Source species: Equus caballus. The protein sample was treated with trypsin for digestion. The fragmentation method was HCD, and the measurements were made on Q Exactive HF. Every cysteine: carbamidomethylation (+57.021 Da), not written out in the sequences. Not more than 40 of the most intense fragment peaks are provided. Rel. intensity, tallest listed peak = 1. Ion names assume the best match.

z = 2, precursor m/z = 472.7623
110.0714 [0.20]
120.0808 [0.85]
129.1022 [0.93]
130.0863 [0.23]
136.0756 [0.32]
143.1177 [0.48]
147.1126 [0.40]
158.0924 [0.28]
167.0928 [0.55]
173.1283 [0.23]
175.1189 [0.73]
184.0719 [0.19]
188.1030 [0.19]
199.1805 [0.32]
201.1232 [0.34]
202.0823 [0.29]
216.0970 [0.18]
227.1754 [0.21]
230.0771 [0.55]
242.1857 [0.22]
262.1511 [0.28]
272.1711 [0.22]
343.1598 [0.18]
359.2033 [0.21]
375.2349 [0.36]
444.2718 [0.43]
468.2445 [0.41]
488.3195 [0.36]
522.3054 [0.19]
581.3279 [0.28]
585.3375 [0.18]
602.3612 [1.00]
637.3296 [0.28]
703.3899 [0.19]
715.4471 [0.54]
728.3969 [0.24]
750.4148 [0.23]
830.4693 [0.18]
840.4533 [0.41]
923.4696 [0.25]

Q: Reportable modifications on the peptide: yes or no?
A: No, none to report.

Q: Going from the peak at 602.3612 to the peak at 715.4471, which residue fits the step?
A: A gap of 113.0859 fits leucine or isoleucine (L/I), residue mass 113.0841.

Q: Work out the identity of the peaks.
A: 175.1189 -> y1 +R | 262.1511 -> y2 +S | 375.2349 -> y3 +L | 488.3195 -> y4 +L | 602.3612 -> y5 +N | 715.4471 -> y6 +L | 830.4693 -> y7 +D | 230.0771 -> b2 +ND | 343.1598 -> b3 +L | 158.0924 -> y1-17 | 585.3375 -> y5-17 | 202.0823 -> a2

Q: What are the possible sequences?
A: NDLNLLSR, 99%

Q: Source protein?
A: Quinone oxidoreductase (CRYZ, F6WB51), residues 232 to 239.